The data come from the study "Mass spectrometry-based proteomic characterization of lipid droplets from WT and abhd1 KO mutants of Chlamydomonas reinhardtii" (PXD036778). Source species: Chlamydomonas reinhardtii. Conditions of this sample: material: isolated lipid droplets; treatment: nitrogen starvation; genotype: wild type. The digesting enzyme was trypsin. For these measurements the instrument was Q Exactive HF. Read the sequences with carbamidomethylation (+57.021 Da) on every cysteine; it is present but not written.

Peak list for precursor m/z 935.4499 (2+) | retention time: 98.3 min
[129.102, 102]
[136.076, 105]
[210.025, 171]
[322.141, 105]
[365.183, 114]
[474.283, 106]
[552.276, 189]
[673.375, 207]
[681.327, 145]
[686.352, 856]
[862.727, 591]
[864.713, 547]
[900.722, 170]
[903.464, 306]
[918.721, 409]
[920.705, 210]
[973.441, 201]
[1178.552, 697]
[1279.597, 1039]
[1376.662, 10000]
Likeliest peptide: ATGYTPTGSMTEAQWLR (prob. 0.90)
Mods: none
Cleavages seen: 6 of 16
Taxon: Chlamydomonas reinhardtii
Observed mass: 1868.885 Da
Order not shown by the fragments: A1-T5, G8-M10, T11-E12, A13-Q14, W15-R17
Assignments:
y12: 1376.662
y11: 1279.597
y10: 1178.552
y7: 903.464
y5: 673.375
y9-H2O 2+: 552.276
y3: 474.283
immonium Y: 136.076